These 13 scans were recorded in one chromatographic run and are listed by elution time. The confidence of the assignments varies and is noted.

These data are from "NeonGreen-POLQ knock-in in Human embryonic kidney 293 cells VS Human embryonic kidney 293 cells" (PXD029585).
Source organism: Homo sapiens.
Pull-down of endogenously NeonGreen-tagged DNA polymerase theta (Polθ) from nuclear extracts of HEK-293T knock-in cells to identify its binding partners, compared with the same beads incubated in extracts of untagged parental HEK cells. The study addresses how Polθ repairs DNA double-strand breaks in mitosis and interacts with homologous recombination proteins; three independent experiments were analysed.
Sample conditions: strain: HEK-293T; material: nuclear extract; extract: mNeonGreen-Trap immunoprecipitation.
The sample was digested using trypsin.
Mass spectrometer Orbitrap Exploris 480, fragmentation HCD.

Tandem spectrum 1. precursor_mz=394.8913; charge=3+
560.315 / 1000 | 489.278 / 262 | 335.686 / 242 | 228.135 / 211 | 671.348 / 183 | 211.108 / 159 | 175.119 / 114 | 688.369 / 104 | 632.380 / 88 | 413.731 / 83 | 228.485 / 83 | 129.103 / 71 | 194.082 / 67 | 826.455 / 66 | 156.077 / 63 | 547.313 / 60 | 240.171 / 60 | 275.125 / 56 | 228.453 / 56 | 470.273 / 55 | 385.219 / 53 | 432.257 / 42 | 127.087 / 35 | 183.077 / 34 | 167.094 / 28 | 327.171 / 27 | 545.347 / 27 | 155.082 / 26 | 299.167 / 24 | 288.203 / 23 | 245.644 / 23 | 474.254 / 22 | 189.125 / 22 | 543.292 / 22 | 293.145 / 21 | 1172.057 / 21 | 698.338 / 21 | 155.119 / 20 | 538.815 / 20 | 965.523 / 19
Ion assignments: none made
Possible peptides: no confident match

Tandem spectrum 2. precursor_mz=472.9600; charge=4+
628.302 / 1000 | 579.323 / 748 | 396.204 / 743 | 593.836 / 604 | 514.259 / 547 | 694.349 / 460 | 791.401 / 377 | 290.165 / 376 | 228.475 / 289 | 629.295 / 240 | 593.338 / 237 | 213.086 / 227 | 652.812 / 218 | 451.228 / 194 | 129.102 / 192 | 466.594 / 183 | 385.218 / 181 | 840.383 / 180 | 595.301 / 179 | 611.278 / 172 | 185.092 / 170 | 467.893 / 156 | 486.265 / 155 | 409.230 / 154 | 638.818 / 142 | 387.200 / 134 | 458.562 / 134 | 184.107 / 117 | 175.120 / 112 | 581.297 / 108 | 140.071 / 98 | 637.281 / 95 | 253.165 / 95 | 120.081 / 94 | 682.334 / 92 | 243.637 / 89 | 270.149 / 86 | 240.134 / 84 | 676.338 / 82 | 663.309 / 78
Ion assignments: none made
Possible peptides: no reliable match
A peptide near this m/z would explain some peaks: LRDENPDFREK/3 at m/z 473.57, with b3 385.218, b4 514.259, y4 579.323, b5 628.302, y5 694.349, y6 791.401, b7 840.383

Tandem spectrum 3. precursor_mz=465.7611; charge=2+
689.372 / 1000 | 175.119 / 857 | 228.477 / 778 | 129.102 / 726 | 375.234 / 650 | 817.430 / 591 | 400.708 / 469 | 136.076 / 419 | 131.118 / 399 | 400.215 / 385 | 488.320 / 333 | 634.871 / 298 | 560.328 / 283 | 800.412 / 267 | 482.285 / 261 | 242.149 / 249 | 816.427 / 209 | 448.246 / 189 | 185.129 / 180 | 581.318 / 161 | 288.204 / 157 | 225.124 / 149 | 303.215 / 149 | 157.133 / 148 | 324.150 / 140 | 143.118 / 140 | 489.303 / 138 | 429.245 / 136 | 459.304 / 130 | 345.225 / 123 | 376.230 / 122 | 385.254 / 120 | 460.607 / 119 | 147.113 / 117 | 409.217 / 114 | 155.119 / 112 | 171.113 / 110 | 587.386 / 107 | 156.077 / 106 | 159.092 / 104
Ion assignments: y1 175.119, y2 303.215, y4 560.328, y5 689.372, y6 817.430, y6^2+ 409.217, b2 242.149, y6-NH3 800.412, y6-H2O^2+ 400.215, y6-NH3^2+ 400.708, b2-NH3 225.124, imm(W) 159.092
Possible peptides: {"IQEAWKR": "95%"}
Stretches of unproven order: A4-W5

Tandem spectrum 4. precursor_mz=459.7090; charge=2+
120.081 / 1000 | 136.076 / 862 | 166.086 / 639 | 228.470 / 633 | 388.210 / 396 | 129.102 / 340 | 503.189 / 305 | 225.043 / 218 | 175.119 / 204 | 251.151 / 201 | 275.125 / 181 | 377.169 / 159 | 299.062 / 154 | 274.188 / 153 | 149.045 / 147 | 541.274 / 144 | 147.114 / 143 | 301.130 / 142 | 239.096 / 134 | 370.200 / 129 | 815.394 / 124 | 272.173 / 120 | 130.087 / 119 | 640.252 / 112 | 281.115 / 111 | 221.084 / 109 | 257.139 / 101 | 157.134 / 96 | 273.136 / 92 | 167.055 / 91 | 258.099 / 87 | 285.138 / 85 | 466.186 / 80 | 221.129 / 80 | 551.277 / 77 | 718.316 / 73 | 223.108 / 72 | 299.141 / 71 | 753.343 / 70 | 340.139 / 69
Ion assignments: y1 166.086, y2 281.115, b2 251.151, b3 388.210, b4 551.277, b6 753.343, b6^2+ 377.169, b3-H2O 370.200, HY-CO internal 273.136, HH internal 275.125, HY internal 301.130, HYSD internal 503.189, imm(F) 120.081, imm(Y) 136.076
Possible peptides: {"LHHYSDF": "60%"}

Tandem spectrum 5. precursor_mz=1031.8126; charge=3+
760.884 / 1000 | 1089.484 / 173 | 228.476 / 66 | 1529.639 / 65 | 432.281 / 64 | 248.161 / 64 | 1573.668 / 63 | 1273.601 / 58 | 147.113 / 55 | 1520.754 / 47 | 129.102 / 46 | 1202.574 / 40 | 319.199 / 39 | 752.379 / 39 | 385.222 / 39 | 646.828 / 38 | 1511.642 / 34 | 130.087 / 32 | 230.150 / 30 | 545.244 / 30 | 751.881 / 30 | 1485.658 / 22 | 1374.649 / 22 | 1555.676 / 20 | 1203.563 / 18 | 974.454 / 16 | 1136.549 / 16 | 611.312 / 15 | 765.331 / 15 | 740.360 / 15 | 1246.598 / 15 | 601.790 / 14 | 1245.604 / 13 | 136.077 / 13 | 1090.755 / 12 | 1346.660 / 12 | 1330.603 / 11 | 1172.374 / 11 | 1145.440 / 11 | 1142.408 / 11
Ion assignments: none made
Possible peptides: no reliable match

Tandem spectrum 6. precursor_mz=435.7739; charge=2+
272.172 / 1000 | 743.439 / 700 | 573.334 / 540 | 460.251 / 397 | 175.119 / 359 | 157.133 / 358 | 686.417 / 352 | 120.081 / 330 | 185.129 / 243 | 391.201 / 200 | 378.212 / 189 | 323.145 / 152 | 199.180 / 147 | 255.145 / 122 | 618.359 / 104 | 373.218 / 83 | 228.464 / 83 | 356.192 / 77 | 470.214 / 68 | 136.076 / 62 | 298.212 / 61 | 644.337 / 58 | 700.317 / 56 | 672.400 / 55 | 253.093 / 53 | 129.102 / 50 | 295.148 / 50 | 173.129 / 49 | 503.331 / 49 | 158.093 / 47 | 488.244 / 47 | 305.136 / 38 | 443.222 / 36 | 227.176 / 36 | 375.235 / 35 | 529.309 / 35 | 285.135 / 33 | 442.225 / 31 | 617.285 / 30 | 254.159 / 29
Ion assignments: y1 175.119, y3 373.218, y4 460.251, y5 573.334, y6 686.417, b2 185.129, b3 298.212, y1-NH3 158.093, y3-NH3 356.192, y4-NH3 443.222, a2 157.133
Possible peptides: {"ALIISPTR": "45%", "ALILSPTR": "40%"}
I/L variants: identical fragment masses.
Likely interfering peptide: ANHFFTVTDPR/3 at m/z 435.55, with y2 272.172, b3 323.145, b4 470.214, y4 488.244, b5 617.285

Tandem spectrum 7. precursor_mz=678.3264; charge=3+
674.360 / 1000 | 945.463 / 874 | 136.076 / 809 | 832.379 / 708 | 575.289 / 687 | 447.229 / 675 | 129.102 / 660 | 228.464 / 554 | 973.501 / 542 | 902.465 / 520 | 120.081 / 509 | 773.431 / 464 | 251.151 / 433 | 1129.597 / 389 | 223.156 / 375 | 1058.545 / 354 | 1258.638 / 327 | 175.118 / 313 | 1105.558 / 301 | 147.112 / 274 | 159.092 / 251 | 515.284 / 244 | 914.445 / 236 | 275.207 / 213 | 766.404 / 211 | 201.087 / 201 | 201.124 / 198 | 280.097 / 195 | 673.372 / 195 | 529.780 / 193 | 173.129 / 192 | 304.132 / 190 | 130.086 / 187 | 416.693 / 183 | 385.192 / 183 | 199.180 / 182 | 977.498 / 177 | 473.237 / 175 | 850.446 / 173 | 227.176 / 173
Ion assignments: none made
Possible peptides: no reliable match
A peptide near this m/z would explain some peaks: TRTSQEELLAEVVQGQSR/3 at m/z 677.69, with y1 175.118, y4 447.229, y5 575.289, y6 674.360, y7 773.431, b7 832.379, y8 902.465, b8 945.463, y9 973.501, b9 1058.545

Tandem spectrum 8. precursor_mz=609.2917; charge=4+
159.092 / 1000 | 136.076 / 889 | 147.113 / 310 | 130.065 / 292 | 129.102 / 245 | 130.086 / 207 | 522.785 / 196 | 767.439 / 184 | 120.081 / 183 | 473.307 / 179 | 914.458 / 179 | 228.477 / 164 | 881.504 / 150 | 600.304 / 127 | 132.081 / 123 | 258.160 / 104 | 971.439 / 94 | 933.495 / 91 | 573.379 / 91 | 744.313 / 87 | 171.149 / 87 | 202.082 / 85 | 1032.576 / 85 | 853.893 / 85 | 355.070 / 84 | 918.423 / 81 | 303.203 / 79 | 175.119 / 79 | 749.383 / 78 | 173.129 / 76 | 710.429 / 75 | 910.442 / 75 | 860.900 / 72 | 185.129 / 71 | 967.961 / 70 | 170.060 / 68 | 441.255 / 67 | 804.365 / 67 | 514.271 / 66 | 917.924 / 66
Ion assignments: none made
Possible peptides: no peptide assigned

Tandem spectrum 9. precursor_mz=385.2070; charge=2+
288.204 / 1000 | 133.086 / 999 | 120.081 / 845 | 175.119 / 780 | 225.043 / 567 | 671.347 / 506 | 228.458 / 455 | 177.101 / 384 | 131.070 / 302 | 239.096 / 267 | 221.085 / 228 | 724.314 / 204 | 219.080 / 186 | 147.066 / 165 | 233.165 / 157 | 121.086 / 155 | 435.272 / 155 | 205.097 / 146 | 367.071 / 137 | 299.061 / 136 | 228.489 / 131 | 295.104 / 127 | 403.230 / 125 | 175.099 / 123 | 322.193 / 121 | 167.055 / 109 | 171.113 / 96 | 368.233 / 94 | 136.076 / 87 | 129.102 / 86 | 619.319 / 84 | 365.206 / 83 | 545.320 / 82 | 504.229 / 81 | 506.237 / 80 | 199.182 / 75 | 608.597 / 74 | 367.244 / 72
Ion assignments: none made
Possible peptides: none found

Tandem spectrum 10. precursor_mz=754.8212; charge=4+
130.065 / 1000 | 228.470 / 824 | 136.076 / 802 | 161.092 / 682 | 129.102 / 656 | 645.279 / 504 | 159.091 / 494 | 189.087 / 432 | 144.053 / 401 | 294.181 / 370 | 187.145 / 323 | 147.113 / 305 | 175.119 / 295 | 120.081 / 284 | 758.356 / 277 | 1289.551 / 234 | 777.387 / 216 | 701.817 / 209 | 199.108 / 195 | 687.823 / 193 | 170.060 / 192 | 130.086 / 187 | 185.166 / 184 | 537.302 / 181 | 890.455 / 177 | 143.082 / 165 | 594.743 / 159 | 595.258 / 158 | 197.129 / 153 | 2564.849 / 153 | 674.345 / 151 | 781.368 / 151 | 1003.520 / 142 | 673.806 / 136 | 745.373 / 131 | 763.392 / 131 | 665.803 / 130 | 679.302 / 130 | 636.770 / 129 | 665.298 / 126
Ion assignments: none made
Possible peptides: none found

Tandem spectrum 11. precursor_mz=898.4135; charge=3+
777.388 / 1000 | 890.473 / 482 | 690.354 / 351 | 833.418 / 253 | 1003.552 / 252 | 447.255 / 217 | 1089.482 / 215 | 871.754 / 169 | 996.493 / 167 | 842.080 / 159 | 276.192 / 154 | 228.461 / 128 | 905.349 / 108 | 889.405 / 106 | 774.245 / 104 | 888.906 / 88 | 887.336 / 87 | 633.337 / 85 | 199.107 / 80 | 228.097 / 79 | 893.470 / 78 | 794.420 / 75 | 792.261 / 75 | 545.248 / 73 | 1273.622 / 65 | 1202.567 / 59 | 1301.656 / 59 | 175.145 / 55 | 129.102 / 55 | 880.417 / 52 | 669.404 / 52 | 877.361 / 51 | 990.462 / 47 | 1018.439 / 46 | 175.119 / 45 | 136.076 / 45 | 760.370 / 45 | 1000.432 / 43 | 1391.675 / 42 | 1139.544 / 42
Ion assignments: none made
Possible peptides: no confident match

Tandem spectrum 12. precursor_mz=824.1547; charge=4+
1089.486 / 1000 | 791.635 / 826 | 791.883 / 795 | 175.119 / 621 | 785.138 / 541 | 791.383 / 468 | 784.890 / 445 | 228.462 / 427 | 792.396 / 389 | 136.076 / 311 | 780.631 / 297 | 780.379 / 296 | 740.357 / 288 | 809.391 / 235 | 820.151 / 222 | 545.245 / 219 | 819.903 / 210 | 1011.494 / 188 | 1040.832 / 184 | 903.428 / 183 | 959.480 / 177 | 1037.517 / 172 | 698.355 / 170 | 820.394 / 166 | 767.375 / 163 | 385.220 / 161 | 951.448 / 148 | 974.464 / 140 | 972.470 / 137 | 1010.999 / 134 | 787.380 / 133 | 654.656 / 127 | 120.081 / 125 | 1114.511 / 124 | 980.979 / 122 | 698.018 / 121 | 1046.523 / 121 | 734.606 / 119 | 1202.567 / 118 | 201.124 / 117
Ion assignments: none made
Possible peptides: not identified

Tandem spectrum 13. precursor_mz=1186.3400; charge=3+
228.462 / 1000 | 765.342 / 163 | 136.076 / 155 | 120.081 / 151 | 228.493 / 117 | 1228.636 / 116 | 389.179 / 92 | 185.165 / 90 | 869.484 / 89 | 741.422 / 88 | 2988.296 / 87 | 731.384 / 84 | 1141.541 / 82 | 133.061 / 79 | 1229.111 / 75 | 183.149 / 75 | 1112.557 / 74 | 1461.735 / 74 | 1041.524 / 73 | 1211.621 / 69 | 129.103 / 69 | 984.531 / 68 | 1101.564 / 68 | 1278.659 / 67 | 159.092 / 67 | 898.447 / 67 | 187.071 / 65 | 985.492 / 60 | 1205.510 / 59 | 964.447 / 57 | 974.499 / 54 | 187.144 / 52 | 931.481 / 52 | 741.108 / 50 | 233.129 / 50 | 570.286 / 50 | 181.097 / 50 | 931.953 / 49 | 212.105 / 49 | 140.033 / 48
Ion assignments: none made
Possible peptides: unknown